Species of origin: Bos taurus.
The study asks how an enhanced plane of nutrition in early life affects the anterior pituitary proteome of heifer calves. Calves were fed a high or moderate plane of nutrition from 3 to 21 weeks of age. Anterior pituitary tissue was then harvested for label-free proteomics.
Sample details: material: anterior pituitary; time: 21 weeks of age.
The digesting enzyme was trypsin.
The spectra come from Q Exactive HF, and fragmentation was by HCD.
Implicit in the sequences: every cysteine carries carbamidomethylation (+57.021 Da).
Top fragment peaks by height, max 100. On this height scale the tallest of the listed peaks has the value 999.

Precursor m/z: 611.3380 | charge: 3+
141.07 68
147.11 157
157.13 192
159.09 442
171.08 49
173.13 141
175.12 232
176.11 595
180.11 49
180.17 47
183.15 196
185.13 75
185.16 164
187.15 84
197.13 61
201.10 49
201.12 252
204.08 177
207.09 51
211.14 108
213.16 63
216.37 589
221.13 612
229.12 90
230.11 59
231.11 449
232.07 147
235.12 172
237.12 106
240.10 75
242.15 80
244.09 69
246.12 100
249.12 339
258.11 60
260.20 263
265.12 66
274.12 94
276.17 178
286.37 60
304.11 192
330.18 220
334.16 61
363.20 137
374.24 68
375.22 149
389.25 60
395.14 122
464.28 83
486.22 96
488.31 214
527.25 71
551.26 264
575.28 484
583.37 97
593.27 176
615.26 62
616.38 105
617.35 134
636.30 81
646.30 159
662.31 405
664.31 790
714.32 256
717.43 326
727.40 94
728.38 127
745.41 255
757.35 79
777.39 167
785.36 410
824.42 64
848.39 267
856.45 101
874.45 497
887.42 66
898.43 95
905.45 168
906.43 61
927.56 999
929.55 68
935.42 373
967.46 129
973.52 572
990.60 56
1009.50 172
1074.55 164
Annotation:
mz,ion
175.12,y1 +R
389.25,y3 +TL
488.31,y4 +V
616.38,y5 +Q
717.43,y6 +T
927.56,y8 +PL
464.28,y8++
235.12,b2 +HP
593.27,b6
664.31,b7 +A
777.39,b8 +I
905.45,b9 +Q
646.30,b7-H2O
887.42,b9-H2O
527.25,internal PASEAA
Possible sequences: {"HPASEAAIQPLTQVTLR": "confident"}
Chemical formula: C80H134N24O25
Precursor error: -1.6 ppm
Bonds covered: 10 of 16
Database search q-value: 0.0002
Protein's organism: Bos taurus
Observed mass: 1830.992 Da
Probably co-isolated: AHDGGIYAISWSPDSTR (3+), giving y2 276.17, y3 363.20, b6 551.26, y5 575.28, y6 662.31, b7 714.32, b8 785.36, y7 848.39, y8 935.42